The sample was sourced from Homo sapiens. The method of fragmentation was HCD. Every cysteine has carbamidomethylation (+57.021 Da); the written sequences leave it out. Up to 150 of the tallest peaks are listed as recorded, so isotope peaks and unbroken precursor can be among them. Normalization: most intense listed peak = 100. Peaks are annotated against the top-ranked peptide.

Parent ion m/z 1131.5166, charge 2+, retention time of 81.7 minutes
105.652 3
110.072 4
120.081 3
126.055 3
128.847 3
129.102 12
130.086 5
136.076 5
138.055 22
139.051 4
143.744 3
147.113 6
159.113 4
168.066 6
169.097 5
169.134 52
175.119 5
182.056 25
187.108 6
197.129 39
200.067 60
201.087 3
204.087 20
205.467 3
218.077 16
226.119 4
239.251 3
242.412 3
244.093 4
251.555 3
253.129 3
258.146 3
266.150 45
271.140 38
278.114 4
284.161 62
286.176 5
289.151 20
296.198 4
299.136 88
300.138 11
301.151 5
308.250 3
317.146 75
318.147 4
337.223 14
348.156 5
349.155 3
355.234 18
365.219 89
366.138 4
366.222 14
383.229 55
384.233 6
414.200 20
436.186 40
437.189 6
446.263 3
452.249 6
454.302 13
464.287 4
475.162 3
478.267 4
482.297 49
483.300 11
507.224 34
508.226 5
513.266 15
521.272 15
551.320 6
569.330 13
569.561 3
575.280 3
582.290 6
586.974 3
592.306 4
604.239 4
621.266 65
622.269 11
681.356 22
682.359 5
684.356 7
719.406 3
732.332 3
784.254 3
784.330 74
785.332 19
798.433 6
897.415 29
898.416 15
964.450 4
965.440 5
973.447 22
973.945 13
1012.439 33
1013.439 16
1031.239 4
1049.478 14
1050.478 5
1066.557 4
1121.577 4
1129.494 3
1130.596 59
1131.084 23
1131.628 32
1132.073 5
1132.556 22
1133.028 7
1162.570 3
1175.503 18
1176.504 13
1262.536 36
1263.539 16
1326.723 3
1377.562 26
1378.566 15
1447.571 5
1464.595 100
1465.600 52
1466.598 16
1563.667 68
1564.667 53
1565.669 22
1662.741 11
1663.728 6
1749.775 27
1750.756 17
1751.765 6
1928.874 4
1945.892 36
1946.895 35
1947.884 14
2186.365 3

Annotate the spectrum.
147.113  y1 +K
436.186  y3 +CE
507.224  y4 +A
621.266  y5 +N
784.330  y6 +Y
897.415  y7 +I
1012.439  y8 +D
1175.503  y9 +Y
1262.536  y10 +S
1377.562  y11 +D
1464.595  y12 +S
1563.667  y13 +V
1662.741  y14 +V
1749.775  y15 +S
1945.892  y17 +PV
973.447  y17++
218.077  b2 +[Carbamyl]-SS
317.146  b3 +V
414.200  b4 +P
513.266  b5 +V
798.433  b8 +SVV
129.102  y1-H2O
130.086  y1-NH3
258.146  y2-H2O
604.239  y5-NH3
1447.571  y12-NH3
1928.874  y17-NH3
964.450  y17-H2O++
200.067  b2-H2O
299.136  b3-H2O
582.290  b6-H2O
681.356  b7-H2O
289.151  a3
159.113  internal-SV-CO
169.097  internal-SV-H2O
169.134  internal-VP-CO
187.108  internal-SV
197.129  internal-VP
266.150  internal-SVP-H2O
278.114  internal-YN
284.161  internal-SVP
286.176  internal-VSV
296.198  internal-VPV
383.229  internal-SVPV
475.162  internal-NACE
482.297  internal-PVSVV
569.330  internal-PVSVVS
136.076  Y immonium
300.138  b3-H2O iso1
318.147  b3 iso1
384.233  internal-SVPV iso1
437.189  y3 iso1
483.300  internal-PVSVV iso1
508.226  y4 iso1
622.269  y5 iso1
682.359  b7-H2O iso1
785.332  y6 iso1
898.416  y7 iso1
973.945  y17++ iso1
1013.439  y8 iso1
1176.504  y9 iso1
1263.539  y10 iso1
1378.566  y11 iso1
1465.600  y12 iso1
1466.598  y12 iso2
1564.667  y13 iso1
1565.669  y13 iso2
1946.895  y17 iso1
1947.884  y17 iso2

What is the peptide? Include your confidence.
[Carbamyl]-SSVPVSVVSDSYDIYNACEK
Estimated confidence: 0.99
Competing matches: -

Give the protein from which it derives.
Nicotinamide phosphoribosyltransferase (NAMPT, P43490), residues 270 to 289.

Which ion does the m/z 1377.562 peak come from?
At m/z 1377.562 the ion is y11, which denotes the last 11 residues (DSYDIYNACEK), charge 1+.

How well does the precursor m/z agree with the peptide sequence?
Theoretical m/z = 1131.5152, thus error = +1.3 ppm.

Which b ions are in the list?
b2, b3, b4, b5 and b8.